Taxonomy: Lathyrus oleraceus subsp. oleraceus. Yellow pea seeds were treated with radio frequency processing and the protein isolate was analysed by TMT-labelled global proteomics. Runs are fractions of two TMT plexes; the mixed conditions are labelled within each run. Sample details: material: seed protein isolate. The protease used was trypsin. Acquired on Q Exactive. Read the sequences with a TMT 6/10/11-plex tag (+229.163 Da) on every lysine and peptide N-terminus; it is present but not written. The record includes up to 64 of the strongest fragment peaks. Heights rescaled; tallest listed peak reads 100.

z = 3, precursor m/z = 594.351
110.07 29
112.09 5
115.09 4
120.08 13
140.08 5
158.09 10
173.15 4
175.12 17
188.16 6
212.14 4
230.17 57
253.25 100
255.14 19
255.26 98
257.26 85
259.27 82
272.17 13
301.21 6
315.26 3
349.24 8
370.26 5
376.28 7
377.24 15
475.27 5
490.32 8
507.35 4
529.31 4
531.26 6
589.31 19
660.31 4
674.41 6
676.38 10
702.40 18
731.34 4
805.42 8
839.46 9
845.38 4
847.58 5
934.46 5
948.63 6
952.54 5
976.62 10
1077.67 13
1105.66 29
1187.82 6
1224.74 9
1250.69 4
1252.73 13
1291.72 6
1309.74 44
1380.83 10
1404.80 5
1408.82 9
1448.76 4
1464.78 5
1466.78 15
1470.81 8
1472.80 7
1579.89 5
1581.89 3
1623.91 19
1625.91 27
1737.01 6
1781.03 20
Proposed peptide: FLKEEFGVTPR [99%]
Modifications: only the fixed ones
Calculated monoisotopic mass: 1780.0289 Da
Protein's organism: Pisum sativum
Neutral mass: 1780.031 Da
Interpreted peaks:
110.07 29 none
112.09 5 R-NH3 immonium
115.09 4 none
120.08 13 F immonium
140.08 5 none
158.09 10 y_1-NH3
173.15 4 none
175.12 17 y_1
188.16 6 none
212.14 4 none
230.17 57 tag ion
253.25 100 none
255.14 19 y_2-NH3
255.26 98 none
257.26 85 none
259.27 82 none
272.17 13 y_2
301.21 6 none
315.26 3 none
349.24 8 a_1
370.26 5 none
376.28 7 none
377.24 15 b_1
475.27 5 none
490.32 8 b_2
507.35 4 none
529.31 4 y_5
531.26 6 none
589.31 19 none
660.31 4 none
674.41 6 none
676.38 10 y_6
702.40 18 none
731.34 4 none
805.42 8 y_7
839.46 9 none
845.38 4 none
847.58 5 b_3
934.46 5 y_8
948.63 6 a_4
952.54 5 none
976.62 10 b_4
1077.67 13 a_5
1105.66 29 b_5
1187.82 6 none
1224.74 9 a_6
1250.69 4 none
1252.73 13 b_6
1291.72 6 y_9
1309.74 44 b_7
1380.83 10 a_8
1404.80 5 y_10
1408.82 9 b_8
1448.76 4 none
1464.78 5 none
1466.78 15 none
1470.81 8 none
1472.80 7 none
1579.89 5 none
1581.89 3 none
1623.91 19 none
1625.91 27 none
1737.01 6 none
1781.03 20 precursor